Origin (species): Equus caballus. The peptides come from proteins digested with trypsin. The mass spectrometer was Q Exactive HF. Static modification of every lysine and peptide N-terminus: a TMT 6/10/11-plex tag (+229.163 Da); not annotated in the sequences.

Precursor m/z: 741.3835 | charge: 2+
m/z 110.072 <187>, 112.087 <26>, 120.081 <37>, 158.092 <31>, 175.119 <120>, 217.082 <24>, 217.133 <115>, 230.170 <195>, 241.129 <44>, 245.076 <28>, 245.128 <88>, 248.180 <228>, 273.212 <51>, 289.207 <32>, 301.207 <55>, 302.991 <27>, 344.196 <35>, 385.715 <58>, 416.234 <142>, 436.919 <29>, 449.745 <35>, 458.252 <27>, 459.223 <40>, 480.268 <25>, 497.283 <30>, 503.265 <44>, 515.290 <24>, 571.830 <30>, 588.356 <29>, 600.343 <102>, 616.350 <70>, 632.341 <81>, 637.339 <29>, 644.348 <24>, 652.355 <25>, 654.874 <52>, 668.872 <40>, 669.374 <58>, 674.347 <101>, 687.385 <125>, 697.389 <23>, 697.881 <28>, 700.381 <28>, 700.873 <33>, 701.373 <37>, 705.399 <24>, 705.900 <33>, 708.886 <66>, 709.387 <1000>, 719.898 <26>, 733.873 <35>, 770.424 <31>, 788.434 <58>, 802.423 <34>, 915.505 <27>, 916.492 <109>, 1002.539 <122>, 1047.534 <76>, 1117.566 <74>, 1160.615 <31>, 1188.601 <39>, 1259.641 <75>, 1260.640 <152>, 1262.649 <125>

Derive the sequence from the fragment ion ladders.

Precursor m/z 741.3835, charge 2+, neutral mass 1480.752 Da.

b ions in order from the N-terminus, measured from a proton (1.007):
b1 301.207: +300.200 = A with the terminal +229.16
b2 416.234: +115.027 = D
b3 503.265: +87.031 = S
b4 616.350: +113.085 = L/I
b5 687.385: +71.035 = A
b6 788.434: +101.049 = T
b7 916.492: +128.058 = Q
b8 1047.534: +131.042 = M
b9 1160.615: +113.081 = L/I
End of the b ladder to MH+ - H2O: 303.13 = a gap consistent with M(+15.99) + R

Partial sequence: ADSLATQML[303.13]. L = Leu or Ile.

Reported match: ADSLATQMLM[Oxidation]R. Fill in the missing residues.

Gap 303.13 -> M[Oxidation]R (303.137)
Calculated mass 1480.758 Da; observed 1480.752 Da.

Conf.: confident
Ions assigned:
112.09: immonium R-NH3
158.09: y1-NH3
175.12: y1
230.17: whole tag
273.21: a1
301.21: b1
416.23: b2
503.27: b3
588.36: a4
616.35: b4
669.37: b5-H2O
687.39: b5
709.39: parent-CH4SO(2+)
770.42: b6-H2O
788.43: b6
802.42: y7-CH4SO
915.51: y8-CH4SO
916.49: b7
1002.54: y9-CH4SO
1047.53: b8
1117.57: y10-CH4SO
1160.62: b9